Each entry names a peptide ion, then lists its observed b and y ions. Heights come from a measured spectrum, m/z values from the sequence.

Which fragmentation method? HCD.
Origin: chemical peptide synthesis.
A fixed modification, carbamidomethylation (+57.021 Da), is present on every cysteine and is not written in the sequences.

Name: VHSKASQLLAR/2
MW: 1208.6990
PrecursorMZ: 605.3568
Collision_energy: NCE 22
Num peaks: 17
175.12 6 y1
237.13 90 b2
246.16 3 y2
324.17 19 b3
359.24 3 y3
452.26 8 b4
487.29 16 y9(2+)
523.30 8 b5
555.82 45 y10(2+)
600.38 5 y5
687.41 16 y6
738.39 3 b7
758.45 24 y7
886.55 19 y8
964.56 5 b9
973.58 100 y9
1035.59 5 b10

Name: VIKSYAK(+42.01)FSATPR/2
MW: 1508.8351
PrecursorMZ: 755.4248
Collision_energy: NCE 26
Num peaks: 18
213.16 5 b2
272.17 9 y2
341.25 2 b3
373.22 6 y3
428.29 6 b4
531.29 9 y5
649.35 100 y11(2+)
662.39 3 b6
678.36 12 y6
705.89 15 y12(2+)
832.49 3 b7
848.46 12 y7
919.50 21 y8
1082.56 21 y9
1137.63 3 b10
1169.59 56 y10
1238.68 6 b11
1297.69 17 y11

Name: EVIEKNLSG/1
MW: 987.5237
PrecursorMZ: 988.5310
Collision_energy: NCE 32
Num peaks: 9
229.12 93 b2
342.20 59 b3
471.24 62 b4
518.29 71 y5
599.34 18 b5
647.34 47 y6
713.38 100 b6
760.42 15 y7
826.47 78 b7

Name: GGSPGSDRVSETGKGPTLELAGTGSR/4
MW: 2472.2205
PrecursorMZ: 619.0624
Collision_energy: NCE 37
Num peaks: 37
115.05 4 b2
175.12 12 y1
202.08 13 b3
210.61 2 y4(2+)
262.15 2 y2
319.17 14 y3
356.16 2 b5
420.22 15 y4
443.19 1 b6
477.24 100 y5
548.28 97 y6
551.30 5 y11(2+)
579.81 1 y12(2+)
643.86 3 y13(2+)
661.36 46 y7
677.69 1 y20(3+)
685.34 5 b22(3+)
686.83 1 b15(2+)
706.70 5 y21(3+)
722.89 2 y15(2+)
725.70 13 y22(3+)
758.06 11 y23(3+)
787.07 1 y24(3+)
790.41 32 y8
813.38 2 b9
830.93 1 y17(2+)
842.42 3 b18(2+)
900.42 1 b10
903.49 13 y9
906.94 4 b19(2+)
963.48 3 b20(2+)
1004.54 8 y10
1029.46 2 b11
1101.59 7 y11
1158.61 13 y12
1187.53 1 b13
1315.62 3 b14

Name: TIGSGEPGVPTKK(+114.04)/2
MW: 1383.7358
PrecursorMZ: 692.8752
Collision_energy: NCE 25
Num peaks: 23
215.14 13 b2
261.16 5 y1
272.16 4 b3
359.19 4 b4
389.25 4 y2
416.21 2 b5
420.75 8 y7(2+)
490.30 2 y3
545.26 18 b6
557.30 2 y10(2+)
585.81 24 y11(2+)
587.35 70 y4
642.35 2 y12(2+)
686.42 3 y5
699.33 2 b8
743.44 5 y6
798.40 22 b9
840.49 100 y7
969.54 4 y8
1026.56 10 y9
1113.59 5 y10
1124.59 1 b12
1170.61 32 y11